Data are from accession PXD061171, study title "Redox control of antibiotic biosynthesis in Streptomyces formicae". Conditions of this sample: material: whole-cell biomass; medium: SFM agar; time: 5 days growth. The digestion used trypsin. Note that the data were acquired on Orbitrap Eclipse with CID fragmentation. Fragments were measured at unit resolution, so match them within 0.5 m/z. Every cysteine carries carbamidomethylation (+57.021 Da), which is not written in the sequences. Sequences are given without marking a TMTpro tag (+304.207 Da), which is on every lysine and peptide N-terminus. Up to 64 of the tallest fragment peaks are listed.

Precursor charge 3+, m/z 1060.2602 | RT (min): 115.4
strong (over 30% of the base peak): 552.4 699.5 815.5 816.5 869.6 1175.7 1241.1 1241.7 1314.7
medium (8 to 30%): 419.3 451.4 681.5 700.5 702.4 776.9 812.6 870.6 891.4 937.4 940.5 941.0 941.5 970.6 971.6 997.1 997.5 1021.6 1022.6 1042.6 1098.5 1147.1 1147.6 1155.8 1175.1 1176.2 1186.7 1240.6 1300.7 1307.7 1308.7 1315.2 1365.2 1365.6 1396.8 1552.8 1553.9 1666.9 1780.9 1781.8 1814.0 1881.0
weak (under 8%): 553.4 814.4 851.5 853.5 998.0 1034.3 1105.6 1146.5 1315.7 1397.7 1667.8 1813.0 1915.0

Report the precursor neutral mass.
Multiplying (m/z − 1.00728) by 3 gives a neutral mass of 3177.759 Da.

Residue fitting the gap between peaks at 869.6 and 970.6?
Spacing 101.0 -> threonine (T), residue mass 101.0.

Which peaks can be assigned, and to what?
419.3 -> b_1; 451.4 -> y_1; 552.4 -> y_2; 553.4 -> y_2 iso1; 681.5 -> y_3-H2O; 699.5 -> y_3; 700.5 -> y_3 iso1; 702.4 -> b_4; 776.9 -> b_12²⁺; 812.6 -> y_4; 814.4 -> y_12²⁺; 815.5 -> b_5; 816.5 -> b_5 iso1; 851.5 -> y_5-H2O; 869.6 -> y_5; 870.6 -> y_5 iso1; 941.0 -> b_15²⁺; 970.6 -> y_6; 997.5 -> b_16²⁺; 1105.6 -> b_18²⁺; 1146.5 -> b_19-H2O²⁺; 1155.8 -> b_19²⁺ or b_8; 1175.1 -> b_20-H2O²⁺; 1186.7 -> y_8; 1241.1 -> b_21²⁺; 1314.7 -> b_22²⁺; 1365.2 -> b_23²⁺; 1396.8 -> b_10; 1397.7 -> b_10 iso1; 1552.8 -> b_12; 1553.9 -> b_12 iso1; 1780.9 -> b_14; 1781.8 -> b_14 iso1

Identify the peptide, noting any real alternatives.
NPADIPWGQLGVDIVIESTGIFTK - 99%

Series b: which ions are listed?
b1, b4, b5, b10, b12, b14, b15, b16, b18, b21, b22 and b23.

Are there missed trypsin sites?
No missed cleavages.

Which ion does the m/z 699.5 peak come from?
The peak at m/z 699.5 is assigned to y_3, which represents the last 3 residues (FTK), charge 1+.

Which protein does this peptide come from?
NAD-dependent glyceraldehyde-3-phosphate dehydrogenase (KY5_1871c, A0A291Q5A1), residues 80 to 103.